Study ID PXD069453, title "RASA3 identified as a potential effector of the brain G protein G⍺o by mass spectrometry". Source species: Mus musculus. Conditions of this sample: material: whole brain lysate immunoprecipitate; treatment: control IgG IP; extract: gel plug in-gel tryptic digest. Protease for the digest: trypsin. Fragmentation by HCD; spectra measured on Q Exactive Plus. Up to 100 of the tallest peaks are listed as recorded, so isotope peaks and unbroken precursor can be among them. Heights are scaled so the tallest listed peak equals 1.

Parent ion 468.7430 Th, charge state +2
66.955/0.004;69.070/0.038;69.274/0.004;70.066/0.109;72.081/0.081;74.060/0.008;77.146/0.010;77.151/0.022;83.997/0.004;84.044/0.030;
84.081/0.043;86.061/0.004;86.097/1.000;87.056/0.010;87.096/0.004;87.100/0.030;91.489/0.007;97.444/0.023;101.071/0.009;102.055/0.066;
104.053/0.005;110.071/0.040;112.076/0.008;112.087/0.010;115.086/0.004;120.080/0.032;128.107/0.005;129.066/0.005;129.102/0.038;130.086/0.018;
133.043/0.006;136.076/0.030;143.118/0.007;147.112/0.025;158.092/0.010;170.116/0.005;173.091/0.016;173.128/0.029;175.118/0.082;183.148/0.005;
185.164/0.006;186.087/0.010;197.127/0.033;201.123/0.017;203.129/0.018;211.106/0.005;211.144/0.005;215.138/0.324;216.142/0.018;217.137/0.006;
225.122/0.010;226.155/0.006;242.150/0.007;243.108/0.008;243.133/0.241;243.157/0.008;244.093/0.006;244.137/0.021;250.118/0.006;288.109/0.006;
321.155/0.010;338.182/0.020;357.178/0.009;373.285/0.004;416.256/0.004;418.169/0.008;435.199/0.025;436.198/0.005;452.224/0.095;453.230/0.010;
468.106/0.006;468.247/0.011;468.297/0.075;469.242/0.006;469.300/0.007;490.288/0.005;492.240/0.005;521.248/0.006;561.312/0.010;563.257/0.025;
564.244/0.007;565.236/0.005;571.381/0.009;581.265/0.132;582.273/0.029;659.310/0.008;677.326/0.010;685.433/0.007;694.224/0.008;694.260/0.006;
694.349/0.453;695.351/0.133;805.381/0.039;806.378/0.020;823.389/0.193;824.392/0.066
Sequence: IELENYR [high]
Modifications: none; Chemical formula: C41H65N11O14; Error: +0.2 ppm; Taxon: Mus musculus; Order taken from the database: none
What each peak is: 175.12 [y1 +R], 338.18 [y2 +Y], 452.22 [y3 +N], 581.27 [y4 +E], 694.35 [y5 +L], 823.39 [y6 +E], 243.13 [b2 +IE], 158.09 [y1-NH3], 321.16 [y2-NH3], 435.20 [y3-NH3], 563.26 [y4-H2O], 564.24 [y4-NH3], 677.33 [y5-NH3], 805.38 [y6-H2O], 225.12 [b2-H2O], 215.14 [a2], 244.09 [int. EN], 357.18 [int. LEN], 84.04 [E-H2O immonium], 86.10 [L/I immonium], 87.06 [N immonium], 102.06 [E immonium], 112.09 [R-NH3 immonium], 136.08 [Y immonium], 87.10 [L/I immonium isotope], 216.14 [a2 isotope], 244.14 [b2 isotope], 436.20 [y3-NH3 isotope], 453.23 [y3 isotope], 582.27 [y4 isotope], 695.35 [y5 isotope], 806.38 [y6-H2O isotope], 824.39 [y6 isotope]